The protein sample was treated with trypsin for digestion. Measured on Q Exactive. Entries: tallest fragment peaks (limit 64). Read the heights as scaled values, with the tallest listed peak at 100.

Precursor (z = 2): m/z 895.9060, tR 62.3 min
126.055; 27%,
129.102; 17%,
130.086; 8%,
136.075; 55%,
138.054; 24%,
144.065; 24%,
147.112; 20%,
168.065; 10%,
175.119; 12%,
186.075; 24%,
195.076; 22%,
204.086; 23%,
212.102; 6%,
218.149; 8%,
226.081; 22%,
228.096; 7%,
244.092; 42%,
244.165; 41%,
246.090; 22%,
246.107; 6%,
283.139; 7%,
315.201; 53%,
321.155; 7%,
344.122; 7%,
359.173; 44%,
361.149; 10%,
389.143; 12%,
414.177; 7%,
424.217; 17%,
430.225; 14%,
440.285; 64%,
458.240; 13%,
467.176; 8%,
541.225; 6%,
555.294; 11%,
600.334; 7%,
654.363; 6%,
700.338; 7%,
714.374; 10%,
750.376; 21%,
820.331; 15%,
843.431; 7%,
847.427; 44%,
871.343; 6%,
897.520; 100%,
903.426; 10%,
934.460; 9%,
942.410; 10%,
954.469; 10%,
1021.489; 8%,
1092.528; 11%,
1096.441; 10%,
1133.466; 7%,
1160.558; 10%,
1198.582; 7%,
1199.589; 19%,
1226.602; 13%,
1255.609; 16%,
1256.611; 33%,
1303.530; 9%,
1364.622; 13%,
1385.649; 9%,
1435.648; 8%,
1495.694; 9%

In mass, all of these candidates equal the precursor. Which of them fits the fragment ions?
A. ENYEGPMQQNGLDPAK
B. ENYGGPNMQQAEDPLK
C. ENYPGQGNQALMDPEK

The answer is ENYEGPMQQNGLDPAK, option A. Looking at matched b and y ions, we get 9 for A, 2 for B and 2 for C.

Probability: 0.99
Peak identities:
y1 147.112
y2 218.149
y3 315.201
y4 430.225
y6 600.334
y7 714.374
y11 1198.582
y12 1255.609
b2 244.092
y1-H2O 129.102
y1-NH3 130.086
b2-H2O 226.081
b3-H2O 389.143
GPMQ internal 414.177
Y immonium 136.075